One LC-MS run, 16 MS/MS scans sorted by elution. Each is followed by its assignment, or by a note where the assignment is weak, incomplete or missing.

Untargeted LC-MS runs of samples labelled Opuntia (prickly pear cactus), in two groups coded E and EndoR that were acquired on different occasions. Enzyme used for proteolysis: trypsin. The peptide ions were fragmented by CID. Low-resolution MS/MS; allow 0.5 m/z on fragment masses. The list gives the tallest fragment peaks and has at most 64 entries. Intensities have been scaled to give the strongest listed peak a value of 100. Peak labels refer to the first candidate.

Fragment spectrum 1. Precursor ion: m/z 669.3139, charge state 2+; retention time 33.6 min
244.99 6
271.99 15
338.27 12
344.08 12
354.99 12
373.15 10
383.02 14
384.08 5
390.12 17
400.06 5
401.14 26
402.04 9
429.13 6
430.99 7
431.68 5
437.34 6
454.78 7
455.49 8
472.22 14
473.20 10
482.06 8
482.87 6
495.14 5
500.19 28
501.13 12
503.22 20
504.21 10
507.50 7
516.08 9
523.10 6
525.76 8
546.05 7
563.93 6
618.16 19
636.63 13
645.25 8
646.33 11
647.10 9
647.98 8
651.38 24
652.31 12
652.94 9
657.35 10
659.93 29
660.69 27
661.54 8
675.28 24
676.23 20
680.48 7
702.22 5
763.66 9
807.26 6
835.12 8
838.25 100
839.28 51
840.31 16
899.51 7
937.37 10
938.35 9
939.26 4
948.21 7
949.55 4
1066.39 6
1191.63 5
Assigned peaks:
- 271.99: b3
- 338.27: y6++
- 373.15: a4 or y3-NH3
- 383.02: b4-H2O
- 390.12: y3
- 401.14: b4
- 402.04: b4 M+1
- 472.22: a5
- 482.06: b5-H2O
- 500.19: b5
- 501.13: b5 M+1
- 503.22: y4
- 618.16: y5
- 645.25: b6-H2O
- 675.28: y6
- 702.22: b7-H2O
- 807.26: a8
- 838.25: y7
- 839.28: y7 M+1
- 937.37: y8
- 1066.39: y9
Putative peptide: VGDEVYGN(+0.98)INEK (confidence 0.95)

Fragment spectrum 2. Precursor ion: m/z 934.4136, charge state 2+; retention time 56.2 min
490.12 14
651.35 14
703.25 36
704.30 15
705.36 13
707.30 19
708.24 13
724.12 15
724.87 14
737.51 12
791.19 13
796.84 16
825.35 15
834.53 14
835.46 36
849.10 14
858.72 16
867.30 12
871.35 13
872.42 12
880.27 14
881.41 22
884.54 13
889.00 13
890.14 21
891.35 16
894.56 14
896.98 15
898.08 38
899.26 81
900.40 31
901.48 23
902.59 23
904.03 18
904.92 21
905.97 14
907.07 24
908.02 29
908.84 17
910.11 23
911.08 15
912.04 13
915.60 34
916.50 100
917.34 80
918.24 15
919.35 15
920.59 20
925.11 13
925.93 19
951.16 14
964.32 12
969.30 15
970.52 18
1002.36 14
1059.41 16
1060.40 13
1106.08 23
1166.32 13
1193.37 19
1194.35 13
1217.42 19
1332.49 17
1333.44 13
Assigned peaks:
- 490.12: y4
- 703.25: y6
- 704.30: y6 M+1
- 791.19: b7-H2O
- 899.26: y8
- 900.40: y8 M+1
- 951.16: b8-H2O
- 969.30: b8
- 1059.41: y9
- 1060.40: y9 M+1
- 1217.42: y11
- 1332.49: y12
- 1333.44: y12 M+1
Putative peptide: LC(+57.02)DFN(+0.98)GTC(+57.02)PVNVDDLK (confidence 0.75) or other (confidence 0.25)

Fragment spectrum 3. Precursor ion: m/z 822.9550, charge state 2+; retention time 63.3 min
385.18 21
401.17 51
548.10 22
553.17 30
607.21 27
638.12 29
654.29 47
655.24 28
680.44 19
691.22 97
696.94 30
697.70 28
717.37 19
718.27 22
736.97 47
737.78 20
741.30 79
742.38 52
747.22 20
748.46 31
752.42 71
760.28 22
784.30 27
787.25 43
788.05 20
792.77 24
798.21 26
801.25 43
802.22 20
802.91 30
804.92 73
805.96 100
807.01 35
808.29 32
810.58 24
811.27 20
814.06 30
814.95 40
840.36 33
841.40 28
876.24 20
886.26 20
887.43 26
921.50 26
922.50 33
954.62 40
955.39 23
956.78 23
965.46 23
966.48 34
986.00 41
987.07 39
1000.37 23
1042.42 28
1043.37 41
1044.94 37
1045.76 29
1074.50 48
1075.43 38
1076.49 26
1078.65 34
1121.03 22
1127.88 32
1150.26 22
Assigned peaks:
- 385.18: y3
- 401.17: b4
- 553.17: b6-H2O
- 654.29: y6
- 680.44: y13++
- 736.97: y14++
- 741.30: y7
- 787.25: b8-H2O or y15++
- 814.06: parent-H2O++
- 840.36: y8
- 886.26: b9-H2O
- 887.43: b9-NH3
- 1074.50: y10
- 1075.43: y10 M+1
Putative peptide: ATLN(+0.98)GISFVSPATPIR (confidence 0.95)

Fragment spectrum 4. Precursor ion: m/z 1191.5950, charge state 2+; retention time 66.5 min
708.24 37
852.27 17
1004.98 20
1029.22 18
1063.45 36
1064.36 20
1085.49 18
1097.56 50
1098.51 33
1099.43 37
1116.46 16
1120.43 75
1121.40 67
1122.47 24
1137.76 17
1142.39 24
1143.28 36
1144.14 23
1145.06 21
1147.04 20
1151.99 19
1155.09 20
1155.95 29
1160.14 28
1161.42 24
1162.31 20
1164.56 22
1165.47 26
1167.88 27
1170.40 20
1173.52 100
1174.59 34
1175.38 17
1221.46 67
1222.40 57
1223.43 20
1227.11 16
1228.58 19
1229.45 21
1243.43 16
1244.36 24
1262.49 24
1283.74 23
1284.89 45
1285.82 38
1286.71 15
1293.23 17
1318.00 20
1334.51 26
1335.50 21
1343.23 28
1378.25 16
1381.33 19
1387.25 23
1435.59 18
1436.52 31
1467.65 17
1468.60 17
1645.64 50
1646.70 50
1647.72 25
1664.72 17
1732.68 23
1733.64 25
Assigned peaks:
- 708.24: y6
- 852.27: y8
- 1063.45: y10
- 1064.36: y10 M+1
- 1120.43: y11
- 1121.40: y11 M+1
- 1142.39: b11-H2O
- 1221.46: y12
- 1222.40: y12 M+1
- 1243.43: b12-H2O
- 1244.36: b12-NH3
- 1334.51: y13
- 1335.50: y13 M+1
- 1435.59: y14
- 1645.64: y16
- 1646.70: y16 M+1
- 1732.68: y17
- 1733.64: y17 M+1
Putative peptide: ANGMFQSPLTLTGPNGSPYTVTK picked at isotope +1 (confidence 0.90) or AN(+0.98)GMFQSPLTLTGPNGSPYTVTK (confidence 0.10)
Either deamidation, or the instrument picked a heavier isotope.

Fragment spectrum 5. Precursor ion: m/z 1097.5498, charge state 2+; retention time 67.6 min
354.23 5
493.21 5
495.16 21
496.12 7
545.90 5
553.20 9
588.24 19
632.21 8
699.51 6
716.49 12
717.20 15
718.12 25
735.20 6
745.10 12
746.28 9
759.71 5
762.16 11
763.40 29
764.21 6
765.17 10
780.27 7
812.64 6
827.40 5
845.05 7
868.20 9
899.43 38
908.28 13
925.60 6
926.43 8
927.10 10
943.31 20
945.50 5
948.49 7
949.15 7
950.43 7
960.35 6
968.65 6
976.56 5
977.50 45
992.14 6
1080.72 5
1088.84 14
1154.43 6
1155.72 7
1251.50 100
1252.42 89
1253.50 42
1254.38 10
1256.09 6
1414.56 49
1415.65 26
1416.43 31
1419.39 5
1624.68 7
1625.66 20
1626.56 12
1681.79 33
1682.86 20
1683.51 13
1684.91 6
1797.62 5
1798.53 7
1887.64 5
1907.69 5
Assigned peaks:
- 495.16: b5-H2O
- 553.20: b6-NH3
- 588.24: y5
- 716.49: y6
- 763.40: b8-NH3
- 764.21: b8-NH3 M+1
- 780.27: b8
- 827.40: y7-NH3
- 899.43: y15++
- 926.43: b9-NH3
- 943.31: b9
- 948.49: y16++
- 1154.43: y9
- 1251.50: y10
- 1252.42: y10 M+1
- 1414.56: y11
- 1415.65: y11 M+1
- 1624.68: y13
- 1681.79: y14
- 1682.86: y14 M+1
Putative peptide: QIGVN(+0.98)GPIYPYFQQGQLDR (confidence 0.90)

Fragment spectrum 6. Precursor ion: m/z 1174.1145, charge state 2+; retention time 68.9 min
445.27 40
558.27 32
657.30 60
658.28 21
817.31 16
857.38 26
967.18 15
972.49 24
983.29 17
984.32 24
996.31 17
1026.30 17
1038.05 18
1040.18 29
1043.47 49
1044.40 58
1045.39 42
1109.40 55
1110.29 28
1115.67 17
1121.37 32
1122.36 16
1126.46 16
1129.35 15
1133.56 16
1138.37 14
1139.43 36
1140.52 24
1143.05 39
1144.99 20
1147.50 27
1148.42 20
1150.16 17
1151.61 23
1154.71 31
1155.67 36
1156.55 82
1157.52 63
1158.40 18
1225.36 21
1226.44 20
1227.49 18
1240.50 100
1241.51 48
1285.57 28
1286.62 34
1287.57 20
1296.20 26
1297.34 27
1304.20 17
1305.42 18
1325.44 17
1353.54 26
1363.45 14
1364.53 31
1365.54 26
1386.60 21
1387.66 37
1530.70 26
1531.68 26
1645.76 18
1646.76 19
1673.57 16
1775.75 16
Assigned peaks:
- 445.27: y5
- 558.27: y6
- 657.30: y7
- 658.28: y7 M+1
- 817.31: b8
- 857.38: y9
- 972.49: y10
- 1043.47: y11
- 1044.40: b11-H2O
- 1045.39: b11-H2O M+1
- 1115.67: y23-H2O++
- 1147.50: a12
- 1285.57: y13
- 1386.60: y14
- 1530.70: y16
- 1531.68: y16 M+1
- 1645.76: y17
- 1646.76: y17 M+1
Putative peptide: VSSVSLEDGSTIEADTVVIGIGAK (confidence 0.90)

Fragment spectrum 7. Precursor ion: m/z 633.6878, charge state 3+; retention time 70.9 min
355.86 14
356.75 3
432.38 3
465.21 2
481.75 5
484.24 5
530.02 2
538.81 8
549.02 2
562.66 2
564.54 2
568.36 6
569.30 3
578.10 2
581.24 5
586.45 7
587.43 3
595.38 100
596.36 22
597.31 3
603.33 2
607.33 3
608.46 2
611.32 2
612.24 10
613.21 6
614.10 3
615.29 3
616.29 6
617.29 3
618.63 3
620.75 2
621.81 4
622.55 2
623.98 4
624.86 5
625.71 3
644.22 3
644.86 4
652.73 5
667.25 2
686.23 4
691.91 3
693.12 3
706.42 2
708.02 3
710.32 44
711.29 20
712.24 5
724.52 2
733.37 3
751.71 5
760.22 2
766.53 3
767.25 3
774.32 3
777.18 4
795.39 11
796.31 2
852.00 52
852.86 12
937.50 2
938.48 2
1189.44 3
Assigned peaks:
- 355.86: y6++
- 481.75: b9++
- 484.24: y4
- 538.81: b10++
- 595.38: b11++ or y16+++
- 612.24: b5
- 710.32: y6
- 711.29: y6 M+1
- 937.50: y8
- 1189.44: b11
Putative peptide: N(+0.98)HLFVPGPVNIPEPVIR (confidence 0.45) or NHLFVPGPVN(+0.98)IPEPVIR (confidence 0.25) or other (confidence 0.30)
Too few site-determining ions to place the modification firmly.

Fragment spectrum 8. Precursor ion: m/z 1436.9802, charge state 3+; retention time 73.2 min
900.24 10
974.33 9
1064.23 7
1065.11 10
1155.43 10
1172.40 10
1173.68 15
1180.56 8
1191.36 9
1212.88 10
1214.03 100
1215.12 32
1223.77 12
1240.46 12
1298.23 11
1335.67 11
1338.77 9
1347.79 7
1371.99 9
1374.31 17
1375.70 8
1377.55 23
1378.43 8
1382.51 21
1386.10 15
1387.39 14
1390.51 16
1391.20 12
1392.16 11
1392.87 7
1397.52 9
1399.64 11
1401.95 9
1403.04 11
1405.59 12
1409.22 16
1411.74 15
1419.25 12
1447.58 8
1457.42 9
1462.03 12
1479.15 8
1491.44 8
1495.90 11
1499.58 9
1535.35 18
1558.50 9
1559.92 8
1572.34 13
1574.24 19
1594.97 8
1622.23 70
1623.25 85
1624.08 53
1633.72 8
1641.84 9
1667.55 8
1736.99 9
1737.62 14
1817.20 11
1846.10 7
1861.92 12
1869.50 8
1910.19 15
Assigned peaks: -
Putative peptide: unidentified

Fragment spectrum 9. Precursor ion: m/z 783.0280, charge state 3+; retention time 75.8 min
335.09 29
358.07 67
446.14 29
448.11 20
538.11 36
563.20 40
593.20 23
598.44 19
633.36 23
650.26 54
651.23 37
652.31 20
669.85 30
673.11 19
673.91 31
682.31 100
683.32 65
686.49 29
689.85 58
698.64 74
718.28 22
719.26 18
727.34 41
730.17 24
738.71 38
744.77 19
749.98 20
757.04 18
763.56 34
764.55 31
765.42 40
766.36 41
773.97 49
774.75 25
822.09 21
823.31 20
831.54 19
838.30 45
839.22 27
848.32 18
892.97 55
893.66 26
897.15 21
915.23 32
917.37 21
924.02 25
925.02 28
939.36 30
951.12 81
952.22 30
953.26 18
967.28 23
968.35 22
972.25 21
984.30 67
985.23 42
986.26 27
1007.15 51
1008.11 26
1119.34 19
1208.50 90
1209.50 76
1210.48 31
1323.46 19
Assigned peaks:
- 335.09: y2
- 448.11: y3
- 563.20: y4
- 682.31: y11++
- 698.64: b12++
- 738.71: y12++
- 744.77: y18+++
- 763.56: b13++
- 822.09: y6
- 892.97: b15++
- 951.12: y7
- 952.22: y7 M+1
- 967.28: b8-NH3
- 984.30: b8
- 985.23: b8 M+1
- 1007.15: b17++
Putative peptide: N(+0.98)NHDIFEIPTTIEC(+57.02)VDIC(+57.02)R (confidence 0.55) or NN(+0.98)HDIFEIPTTIEC(+57.02)VDIC(+57.02)R (confidence 0.30) or other (confidence 0.15)
Too few site-determining ions to place the modification firmly.

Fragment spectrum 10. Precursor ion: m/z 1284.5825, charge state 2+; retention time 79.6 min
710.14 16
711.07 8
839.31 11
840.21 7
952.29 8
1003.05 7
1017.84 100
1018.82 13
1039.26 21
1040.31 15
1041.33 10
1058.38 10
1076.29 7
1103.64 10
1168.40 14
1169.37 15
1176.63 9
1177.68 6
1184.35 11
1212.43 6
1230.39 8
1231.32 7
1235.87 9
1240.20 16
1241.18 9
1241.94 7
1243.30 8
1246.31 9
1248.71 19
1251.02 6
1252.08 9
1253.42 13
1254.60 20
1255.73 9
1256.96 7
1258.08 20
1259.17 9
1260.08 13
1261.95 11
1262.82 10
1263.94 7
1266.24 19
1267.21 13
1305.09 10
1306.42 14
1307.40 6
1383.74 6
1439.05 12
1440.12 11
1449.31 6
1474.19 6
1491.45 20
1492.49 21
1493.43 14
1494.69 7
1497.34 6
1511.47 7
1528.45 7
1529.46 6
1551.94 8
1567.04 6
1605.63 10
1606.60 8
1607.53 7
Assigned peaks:
- 710.14: y7
- 711.07: y7 M+1
- 839.31: y8
- 840.21: y8 M+1
- 952.29: y9
- 1039.26: y10
- 1040.31: y10 M+1
- 1103.64: y20++
- 1168.40: y11
- 1212.43: y22++
- 1491.45: y14
- 1492.49: y14 M+1
- 1511.47: b14-H2O
Putative peptide: SGAFGTYDYN(+0.98)PLLESLEGNSGYGR (confidence 0.25) or SGAFGTYDYNPLLESLEGN(+0.98)SGYGR (confidence 0.10) or other (confidence 0.65)
Too few site-determining ions to place the modification firmly.

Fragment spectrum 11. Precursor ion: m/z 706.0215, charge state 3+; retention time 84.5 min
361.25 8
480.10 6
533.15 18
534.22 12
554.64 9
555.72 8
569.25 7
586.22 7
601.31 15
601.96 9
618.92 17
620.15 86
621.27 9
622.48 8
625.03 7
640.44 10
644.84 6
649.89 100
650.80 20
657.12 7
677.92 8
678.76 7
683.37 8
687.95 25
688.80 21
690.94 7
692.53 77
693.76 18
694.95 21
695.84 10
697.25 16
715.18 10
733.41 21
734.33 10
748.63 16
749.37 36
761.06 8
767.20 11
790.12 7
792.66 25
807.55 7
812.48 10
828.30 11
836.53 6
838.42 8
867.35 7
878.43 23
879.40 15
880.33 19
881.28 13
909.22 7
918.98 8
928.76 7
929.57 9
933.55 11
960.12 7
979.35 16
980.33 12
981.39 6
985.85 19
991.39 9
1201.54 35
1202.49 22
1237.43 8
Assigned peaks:
- 361.25: y3
- 533.15: y5
- 554.64: b9++
- 569.25: y10++
- 586.22: b5-H2O
- 618.92: y11++ or b10++
- 620.15: y6
- 621.27: y6 M+1
- 683.37: b11-H2O++
- 692.53: b11++
- 733.41: y7
- 734.33: y7 M+1
- 749.37: b12++
- 767.20: b6
- 807.55: y14++
- 878.43: b15++
- 880.33: y8 or b7
- 979.35: b8
- 980.33: b8 M+1
- 985.85: b17++
- 991.39: y9-NH3
Putative peptide: IPYETYLVEQFLSN(+0.98)GDVK (confidence 0.85) or other (confidence 0.15)

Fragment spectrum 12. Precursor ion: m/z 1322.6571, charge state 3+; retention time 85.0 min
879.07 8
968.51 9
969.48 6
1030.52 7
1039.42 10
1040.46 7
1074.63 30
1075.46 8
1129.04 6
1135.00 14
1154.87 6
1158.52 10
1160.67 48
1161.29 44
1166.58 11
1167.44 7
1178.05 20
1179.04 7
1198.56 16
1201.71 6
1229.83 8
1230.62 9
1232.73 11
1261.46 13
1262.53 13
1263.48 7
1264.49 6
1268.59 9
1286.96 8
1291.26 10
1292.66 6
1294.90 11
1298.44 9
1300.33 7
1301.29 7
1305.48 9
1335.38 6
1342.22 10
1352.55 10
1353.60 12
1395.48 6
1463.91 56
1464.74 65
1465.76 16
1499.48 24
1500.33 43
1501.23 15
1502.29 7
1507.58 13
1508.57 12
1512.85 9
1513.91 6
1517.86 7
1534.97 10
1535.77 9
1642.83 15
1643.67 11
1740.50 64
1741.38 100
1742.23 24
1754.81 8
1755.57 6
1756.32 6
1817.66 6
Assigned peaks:
- 968.51: b10
- 969.48: b10 M+1
- 1039.42: b11
- 1040.46: b11 M+1
- 1074.63: y20++
- 1160.67: y33+++
- 1166.58: y9
- 1167.44: y9 M+1
- 1198.56: y34+++
- 1232.73: y23++
- 1268.59: y24++ or y36-H2O+++
- 1463.91: y27++
- 1499.48: y28++
- 1534.97: y29++
- 1740.50: y33++
Putative peptide: GSEVIPVSQAAPFFANSDPDMPAAAVSAAQVHDWLLQK picked at isotope +1 (confidence 0.45) or GSEVIPVSQAAPFFAN(+0.98)SDPDMPAAAVSAAQVHDWLLQK (confidence 0.10) or other (confidence 0.45)
Either deamidation, or the instrument picked a heavier isotope.

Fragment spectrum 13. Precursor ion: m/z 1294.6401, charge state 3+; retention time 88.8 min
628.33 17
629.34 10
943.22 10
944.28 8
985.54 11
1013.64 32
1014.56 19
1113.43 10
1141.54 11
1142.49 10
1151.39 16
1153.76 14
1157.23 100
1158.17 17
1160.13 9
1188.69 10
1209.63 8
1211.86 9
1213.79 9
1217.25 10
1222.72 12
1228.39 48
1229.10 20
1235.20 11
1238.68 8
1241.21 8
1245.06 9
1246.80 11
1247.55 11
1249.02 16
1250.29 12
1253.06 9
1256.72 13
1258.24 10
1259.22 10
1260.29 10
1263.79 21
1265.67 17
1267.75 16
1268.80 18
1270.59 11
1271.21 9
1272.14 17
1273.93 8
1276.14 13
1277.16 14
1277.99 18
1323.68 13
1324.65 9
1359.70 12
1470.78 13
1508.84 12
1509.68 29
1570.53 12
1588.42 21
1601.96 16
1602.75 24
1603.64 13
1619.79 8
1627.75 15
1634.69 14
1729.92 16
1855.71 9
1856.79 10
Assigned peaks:
- 628.33: y5
- 1013.64: y19++
- 1113.43: y10 or y21++
- 1209.63: y11-NH3
- 1323.68: y12
- 1324.65: y12 M+1
- 1627.75: b32++ or a16
- 1634.69: y32++
Putative peptide: KGEWLPGLASPAYLN(+0.98)GSLPGDNGFDPLGLAEDPENLR picked at isotope +1 (confidence 0.30) or KGEWLPGLASPAYLNGSLPGDN(+0.98)GFDPLGLAEDPENLR picked at isotope +1 (confidence 0.25) or other (confidence 0.45)

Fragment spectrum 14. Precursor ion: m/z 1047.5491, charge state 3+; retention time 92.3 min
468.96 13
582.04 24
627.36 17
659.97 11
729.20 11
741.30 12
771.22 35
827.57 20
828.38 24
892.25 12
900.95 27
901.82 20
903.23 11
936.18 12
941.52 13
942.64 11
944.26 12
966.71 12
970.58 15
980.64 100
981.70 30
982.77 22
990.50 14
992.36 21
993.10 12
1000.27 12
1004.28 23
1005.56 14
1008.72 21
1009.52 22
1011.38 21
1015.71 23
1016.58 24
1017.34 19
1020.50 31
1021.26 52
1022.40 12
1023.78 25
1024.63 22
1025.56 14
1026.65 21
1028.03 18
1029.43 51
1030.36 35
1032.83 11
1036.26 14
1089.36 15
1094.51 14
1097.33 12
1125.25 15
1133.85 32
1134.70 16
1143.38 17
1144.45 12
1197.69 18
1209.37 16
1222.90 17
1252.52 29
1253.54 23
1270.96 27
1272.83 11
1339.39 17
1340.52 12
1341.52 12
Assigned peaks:
- 771.22: b15++
- 827.57: b16++
- 900.95: b17++
- 966.71: y17++
- 993.10: b19++
- 1094.51: b11
- 1133.85: b22++
- 1272.83: y23++
Putative peptide: LGPEISVQGNVDPAYLFSPLPALTN(+0.98)EIER (confidence 0.25) or LGPEISVQGNVDPAYLFSPLPALTNEIER picked at isotope +1 (confidence 0.25) or other (confidence 0.50)
Either deamidation, or the instrument picked a heavier isotope.

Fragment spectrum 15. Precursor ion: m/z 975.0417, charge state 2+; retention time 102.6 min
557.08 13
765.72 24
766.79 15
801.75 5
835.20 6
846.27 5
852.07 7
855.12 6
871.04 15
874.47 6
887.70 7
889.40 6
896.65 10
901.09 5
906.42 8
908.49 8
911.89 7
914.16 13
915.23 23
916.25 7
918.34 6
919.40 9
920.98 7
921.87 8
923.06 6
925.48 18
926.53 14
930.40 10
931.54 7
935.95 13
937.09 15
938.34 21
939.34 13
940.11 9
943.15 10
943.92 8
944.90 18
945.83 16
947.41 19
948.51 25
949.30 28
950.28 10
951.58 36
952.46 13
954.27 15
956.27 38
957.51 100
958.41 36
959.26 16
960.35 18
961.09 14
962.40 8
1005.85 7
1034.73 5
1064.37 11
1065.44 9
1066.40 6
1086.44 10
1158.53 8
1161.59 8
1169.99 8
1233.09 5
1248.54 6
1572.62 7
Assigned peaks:
- 1064.37: y9
- 1065.44: y9 M+1
- 1248.54: y11
Putative peptide: VLMENLAIEAFQVLMVK picked at isotope +1 (confidence 0.30) or VYGGEARISTLRQVFPR (confidence 0.15) or other (confidence 0.55)
Different peptides fit this precursor.

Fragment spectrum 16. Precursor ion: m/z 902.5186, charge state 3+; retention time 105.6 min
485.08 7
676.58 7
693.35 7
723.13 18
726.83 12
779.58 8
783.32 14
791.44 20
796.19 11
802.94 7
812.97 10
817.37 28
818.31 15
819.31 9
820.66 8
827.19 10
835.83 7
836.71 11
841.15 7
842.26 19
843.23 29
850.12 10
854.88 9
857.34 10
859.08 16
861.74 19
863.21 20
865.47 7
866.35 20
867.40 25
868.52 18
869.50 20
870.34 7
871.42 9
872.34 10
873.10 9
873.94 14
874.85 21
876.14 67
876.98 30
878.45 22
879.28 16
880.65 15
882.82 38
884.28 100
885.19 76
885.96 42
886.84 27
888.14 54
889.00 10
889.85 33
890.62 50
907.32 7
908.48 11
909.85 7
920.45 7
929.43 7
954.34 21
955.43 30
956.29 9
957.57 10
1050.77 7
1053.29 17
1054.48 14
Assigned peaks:
- 726.83: y13++ or b14++
- 791.44: y7
- 876.14: b17++
- 954.34: y8
- 957.57: b18++
Putative peptide: VVLQNFDVLAGPVVSLVYPLYASIK picked at isotope +1 (confidence 0.50) or other (confidence 0.50)